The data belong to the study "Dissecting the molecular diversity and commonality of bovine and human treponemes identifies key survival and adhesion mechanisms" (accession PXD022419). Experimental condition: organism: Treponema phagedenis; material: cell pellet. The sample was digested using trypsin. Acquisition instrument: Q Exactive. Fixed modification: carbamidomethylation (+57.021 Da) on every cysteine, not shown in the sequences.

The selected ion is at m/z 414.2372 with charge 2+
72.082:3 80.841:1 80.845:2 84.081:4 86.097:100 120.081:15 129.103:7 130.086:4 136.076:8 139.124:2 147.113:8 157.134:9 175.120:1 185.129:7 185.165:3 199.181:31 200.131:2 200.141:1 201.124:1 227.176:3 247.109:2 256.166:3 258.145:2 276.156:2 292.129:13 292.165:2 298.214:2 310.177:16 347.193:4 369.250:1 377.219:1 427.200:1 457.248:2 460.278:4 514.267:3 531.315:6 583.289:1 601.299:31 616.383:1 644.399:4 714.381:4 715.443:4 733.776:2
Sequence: LISGFYK
Match confidence: 0.99
Mods: none
Theoretical neutral mass: 826.4589 Da
Matched intensity: 79%
Observed mass: 826.460 Da
Order taken from the database: none
Fragment annotation: 147.113: y1; 310.177: y2; 457.248: y3; 514.267: y4; 601.299: y5; 714.381: y6; 227.176: b2; 129.103: y1-H2O; 130.086: y1-NH3; 292.165: y2-H2O; 583.289: y5-H2O; 199.181: a2; 201.124: internal IS; 258.145: internal ISG; 292.129: internal SGF; 84.081: imm. K-NH3; 86.097: imm. L/I; 120.081: imm. F; 136.076: imm. Y
Likely co-fragmented peptide: LAIALAEK, charge 2, m/z 414.76; its peaks: 185.129: b2; 276.156: y2; 298.214: b3; 347.193: y3; 369.250: b4; 460.278: y4; 531.315: y5; 644.399: y6